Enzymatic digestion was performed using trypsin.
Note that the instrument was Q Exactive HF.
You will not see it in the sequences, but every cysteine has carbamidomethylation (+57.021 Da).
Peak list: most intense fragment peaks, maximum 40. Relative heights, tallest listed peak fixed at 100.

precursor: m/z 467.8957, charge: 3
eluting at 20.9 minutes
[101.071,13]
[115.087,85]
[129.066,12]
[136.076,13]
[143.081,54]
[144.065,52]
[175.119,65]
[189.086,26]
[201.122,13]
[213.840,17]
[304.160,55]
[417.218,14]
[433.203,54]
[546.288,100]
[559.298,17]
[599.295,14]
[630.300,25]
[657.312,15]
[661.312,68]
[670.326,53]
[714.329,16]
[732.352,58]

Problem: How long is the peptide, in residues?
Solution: It contains 13 residues.

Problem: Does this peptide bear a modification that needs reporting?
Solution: No, none.

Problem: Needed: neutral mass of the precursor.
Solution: 1400.665 Da [(m/z − 1.00728) × 3].

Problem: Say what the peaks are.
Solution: {"y4": 546.288, "a2": 115.087, "y5": 661.312, "y1": 175.119, "y6": 732.352, "y2": 304.160, "b2": 143.081, "y3": 433.203, "b7": 670.326, "y11 2+": 630.300, "y12-NH3 2+": 657.312, "immonium Q": 101.071, "internal AG": 129.066}

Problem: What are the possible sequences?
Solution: AAGRDAQADLEER
How sure: very strong

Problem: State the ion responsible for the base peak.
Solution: Peak m/z 546.288 -> y4: the last 4 residues (LEER), charge 1+.